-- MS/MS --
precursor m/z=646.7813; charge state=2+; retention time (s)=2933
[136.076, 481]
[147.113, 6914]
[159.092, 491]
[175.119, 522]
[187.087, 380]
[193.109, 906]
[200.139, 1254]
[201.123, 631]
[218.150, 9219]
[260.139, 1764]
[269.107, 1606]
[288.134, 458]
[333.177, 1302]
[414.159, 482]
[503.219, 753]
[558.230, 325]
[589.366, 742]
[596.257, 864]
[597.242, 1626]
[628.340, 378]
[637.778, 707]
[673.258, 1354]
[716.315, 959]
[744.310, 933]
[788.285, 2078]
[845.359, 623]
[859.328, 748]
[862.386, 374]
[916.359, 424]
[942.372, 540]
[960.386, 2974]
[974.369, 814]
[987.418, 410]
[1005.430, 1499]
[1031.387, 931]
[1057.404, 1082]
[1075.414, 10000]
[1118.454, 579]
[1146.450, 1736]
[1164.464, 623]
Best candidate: TWDH[Carbamidomethyl]FTDDAK
How sure: 65%
Other contenders: TWD[Carbamidomethyl]HFTDDAK [10%]
Same sequence; the site is what is uncertain.
Peak assignments (best match): 147.113 y1, 218.150 y2, 333.177 y3, 1005.430 y8, 503.219 y8++, 596.257 y9++, 288.134 b2, 597.242 b4, 744.310 b5, 845.359 b6, 960.386 b7, 1075.414 b8, 1146.450 b9, 200.139 y2-H2O, 201.123 y2-NH3, 987.418 y8-H2O, 942.372 b7-H2O, 1057.404 b8-H2O, 260.139 a2, 716.315 a5, 1118.454 a9, 637.778 precursor-H2O++, 558.230 int DH[Carbamidomethyl]FT, 159.092 W immonium

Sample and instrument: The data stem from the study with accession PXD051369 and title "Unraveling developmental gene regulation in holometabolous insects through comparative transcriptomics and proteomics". Sample organism: Bombyx mori. Sample details: material: whole animal; time: egg, freshly laid (white); stage: egg. The protease here was trypsin. Acquired on Orbitrap Exploris 480 with HCD.